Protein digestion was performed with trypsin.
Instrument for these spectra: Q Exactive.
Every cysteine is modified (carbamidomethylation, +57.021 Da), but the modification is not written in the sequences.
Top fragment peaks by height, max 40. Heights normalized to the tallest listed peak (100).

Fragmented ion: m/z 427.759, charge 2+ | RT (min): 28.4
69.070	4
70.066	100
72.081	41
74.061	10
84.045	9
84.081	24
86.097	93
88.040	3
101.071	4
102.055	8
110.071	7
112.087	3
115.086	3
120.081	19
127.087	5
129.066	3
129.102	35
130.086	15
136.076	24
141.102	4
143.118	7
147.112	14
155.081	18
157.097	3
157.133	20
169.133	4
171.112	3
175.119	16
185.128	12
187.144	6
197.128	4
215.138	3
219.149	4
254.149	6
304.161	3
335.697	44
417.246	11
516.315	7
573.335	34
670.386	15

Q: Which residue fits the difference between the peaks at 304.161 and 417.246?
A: A residue mass of 113.084, that of leucine or isoleucine (L/I), matches the observed gap of 113.085.

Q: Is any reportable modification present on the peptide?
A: None.

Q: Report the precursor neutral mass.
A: (m/z − 1.00728) × 2 = 853.503 Da.

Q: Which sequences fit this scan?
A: IAPGVIER
Probability: 0.99
Other possibilities: none close

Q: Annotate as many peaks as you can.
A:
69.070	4 ?
70.066	100 imm. P
72.081	41 imm. V
74.061	10 ?
84.045	9 imm. E-H2O
84.081	24 ?
86.097	93 imm. L/I
88.040	3 ?
101.071	4 ?
102.055	8 imm. E
110.071	7 ?
112.087	3 imm. R-NH3
115.086	3 ?
120.081	19 ?
127.087	5 PG-CO internal
129.066	3 ?
129.102	35 GV-CO internal
130.086	15 ?
136.076	24 ?
141.102	4 ?
143.118	7 ?
147.112	14 ?
155.081	18 PG internal
157.097	3 GV internal
157.133	20 a2
169.133	4 ?
171.112	3 ?
175.119	16 y1
185.128	12 b2
187.144	6 ?
197.128	4 ?
215.138	3 ?
219.149	4 ?
254.149	6 PGV internal
304.161	3 y2
335.697	44 y6 2+
417.246	11 y3
516.315	7 y4
573.335	34 y5
670.386	15 y6